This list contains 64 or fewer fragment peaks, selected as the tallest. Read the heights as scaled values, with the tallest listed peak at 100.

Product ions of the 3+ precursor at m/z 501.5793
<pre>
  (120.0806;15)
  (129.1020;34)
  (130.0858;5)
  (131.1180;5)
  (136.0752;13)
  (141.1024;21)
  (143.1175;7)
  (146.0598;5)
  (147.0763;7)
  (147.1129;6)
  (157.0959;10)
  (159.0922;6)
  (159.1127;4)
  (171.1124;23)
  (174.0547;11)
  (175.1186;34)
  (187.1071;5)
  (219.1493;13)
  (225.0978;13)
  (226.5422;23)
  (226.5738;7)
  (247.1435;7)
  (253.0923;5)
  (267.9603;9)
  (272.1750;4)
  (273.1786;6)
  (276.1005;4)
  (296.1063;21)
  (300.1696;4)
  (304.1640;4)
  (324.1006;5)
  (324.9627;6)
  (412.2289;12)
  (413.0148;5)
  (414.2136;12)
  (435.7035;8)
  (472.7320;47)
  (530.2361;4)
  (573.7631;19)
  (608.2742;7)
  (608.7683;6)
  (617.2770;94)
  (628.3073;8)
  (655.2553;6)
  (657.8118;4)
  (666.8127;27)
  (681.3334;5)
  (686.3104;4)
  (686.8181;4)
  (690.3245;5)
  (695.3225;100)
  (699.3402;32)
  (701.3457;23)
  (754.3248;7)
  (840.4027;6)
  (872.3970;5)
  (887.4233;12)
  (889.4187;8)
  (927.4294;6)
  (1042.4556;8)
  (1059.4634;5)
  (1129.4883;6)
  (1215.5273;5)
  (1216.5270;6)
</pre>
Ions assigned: 175.1186 [y1+] | 304.1640 [y2+] | 472.7320 [y7++] | 573.7631 [y9++] | 617.2770 [y10++] | 666.8127 [y11++] | 695.3225 [y12++] | 171.1124 [b2+] | 840.4027 [y6-NH3+] | 927.4294 [y7-NH3+] | 1042.4556 [y8-NH3+] | 1129.4883 [y9-NH3+] | 1215.5273 [y10-H2O+] | 1216.5270 [y10-NH3+] | 608.2742 [y10-H2O++] | 608.7683 [y10-NH3++] | 657.8118 [y11-H2O++] | 686.3104 [y12-H2O++] | 143.1175 [a2+] | 129.1020 [int. GV-CO] | 157.0959 [int. GV] | 159.1127 [int. VS-CO] | 187.1071 [int. VS] | 120.0806 [F immonium] | 136.0752 [Y immonium] | 686.8181 [y12-H2O++ M+1]
Putative peptide: LGVSSDSSYRFER
Confidence in the match: secure, 99%
Mods: none
Calculated mass: 1501.7161 Da
Intensity explained: 59%
Backbone bonds with an ion: 7 of 12
Protein: Phenylalanine--tRNA ligase beta subunit (pheT, H9UCZ5)
Residues the ladder does not order: S5-D6, S7-F11

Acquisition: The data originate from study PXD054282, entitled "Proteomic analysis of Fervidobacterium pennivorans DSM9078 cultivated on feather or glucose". Derived from Fervidobacterium pennivorans DSM 9078. Recorded for this sample: strain: DSM 9078; genome: CP003260. Enzyme used for proteolysis: trypsin. Instrument of acquisition: Orbitrap Exploris 480.